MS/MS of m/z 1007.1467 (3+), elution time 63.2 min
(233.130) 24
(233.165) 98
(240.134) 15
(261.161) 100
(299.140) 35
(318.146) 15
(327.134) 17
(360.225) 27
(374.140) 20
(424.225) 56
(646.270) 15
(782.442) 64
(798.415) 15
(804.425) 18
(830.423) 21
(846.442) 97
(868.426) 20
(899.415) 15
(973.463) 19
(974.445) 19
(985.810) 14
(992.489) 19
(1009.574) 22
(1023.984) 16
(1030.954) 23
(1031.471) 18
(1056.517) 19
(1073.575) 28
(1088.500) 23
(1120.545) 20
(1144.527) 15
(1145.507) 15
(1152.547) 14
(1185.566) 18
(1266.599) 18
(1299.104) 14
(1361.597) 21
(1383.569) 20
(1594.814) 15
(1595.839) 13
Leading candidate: LFYYEKEGDSEPYGFVNLPEM[+15.9949]INVK, carrying a sodium ion in place of a proton (+21.982 Da) at an undetermined site (40%)
Marked peaks:
(233.130) 24 = unknown
(233.165) 98 = a2
(240.134) 15 = unknown
(261.161) 100 = b2
(299.140) 35 = internal-YY-CO
(318.146) 15 = internal-PYG
(327.134) 17 = internal-YY
(360.225) 27 = y3
(374.140) 20 = internal-PEM[+15.9949]
(424.225) 56 = b3
(646.270) 15 = unknown
(782.442) 64 = y7-CH4SO
(798.415) 15 = unknown
(804.425) 18 = unknown
(830.423) 21 = unknown
(846.442) 97 = y7
(868.426) 20 = unknown
(899.415) 15 = unknown
(973.463) 19 = b7
(974.445) 19 = unknown
(985.810) 14 = precursor-CH4SO+++
(992.489) 19 = unknown
(1009.574) 22 = y9-CH4SO
(1023.984) 16 = y18++
(1030.954) 23 = b17++
(1031.471) 18 = unknown
(1056.517) 19 = unknown
(1073.575) 28 = y9
(1088.500) 23 = y19++
(1120.545) 20 = y20-CH4SO++
(1144.527) 15 = unknown
(1145.507) 15 = b9
(1152.547) 14 = y20++
(1185.566) 18 = unknown
(1266.599) 18 = unknown
(1299.104) 14 = unknown
(1361.597) 21 = unknown
(1383.569) 20 = b11
(1594.814) 15 = unknown
(1595.839) 13 = unknown

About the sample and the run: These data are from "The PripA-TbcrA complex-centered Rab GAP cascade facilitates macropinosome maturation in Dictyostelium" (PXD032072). Organism(s): Dictyostelium discoideum. The study identifies the PripA-TbcrA complex acting as a Rab GAP cascade during macropinosome maturation in Dictyostelium. Proteins bound to PripA-GFP were pulled down with anti-GFP beads, separated by SDS-PAGE, and each lane was cut into three slices for LC-MS/MS. For digestion, trypsin was used. MS2 spectra: HCD, acquired on Q Exactive.